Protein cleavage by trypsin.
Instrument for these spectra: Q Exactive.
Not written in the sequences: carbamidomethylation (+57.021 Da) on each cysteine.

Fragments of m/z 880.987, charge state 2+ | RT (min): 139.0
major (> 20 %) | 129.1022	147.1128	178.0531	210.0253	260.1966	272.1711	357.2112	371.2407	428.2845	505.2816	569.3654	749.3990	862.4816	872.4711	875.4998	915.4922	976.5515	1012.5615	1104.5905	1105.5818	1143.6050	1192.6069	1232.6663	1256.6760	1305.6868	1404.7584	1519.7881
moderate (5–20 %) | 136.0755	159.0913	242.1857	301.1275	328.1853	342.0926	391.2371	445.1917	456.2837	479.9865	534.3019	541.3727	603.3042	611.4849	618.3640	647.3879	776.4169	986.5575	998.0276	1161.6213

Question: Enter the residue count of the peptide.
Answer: 15 residues in total.

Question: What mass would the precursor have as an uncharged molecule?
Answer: It comes to 1759.959 Da, via (m/z − 1.00728) × 2.

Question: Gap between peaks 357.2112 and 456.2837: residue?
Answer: Gap 99.0725: valine (V), residue mass 99.0684.

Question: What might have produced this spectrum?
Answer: {"KLDVLSNELMINMLK": "99%"}

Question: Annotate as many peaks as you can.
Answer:
129.1022,y1-H2O
147.1128,y1
242.1857,b2
260.1966,y2
328.1853,int(LDV)
357.2112,b3
391.2371,y3
428.2845,a4
456.2837,b4
505.2816,y4
541.3727,a5
569.3654,b5
618.3640,y5
749.3990,y6
862.4816,y7
872.4711,prec-NH3^2+
1012.5615,b9
1105.5818,y9
1143.6050,b10
1192.6069,y10
1256.6760,b11
1305.6868,y11
1404.7584,y12
1519.7881,y13

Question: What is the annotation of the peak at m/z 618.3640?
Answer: m/z 618.3640 is identified as y5, representing the last 5 residues (INMLK), charge 1+.

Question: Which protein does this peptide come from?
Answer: Fructose-1,6-bisphosphatase isozyme 2 (fbp-1, G5EBJ7), residues 77 to 91.

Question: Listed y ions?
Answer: y1, y2, y3, y4, y5, y6, y7, y9, y10, y11, y12 and y13.

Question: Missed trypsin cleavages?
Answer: 1, namely after K1.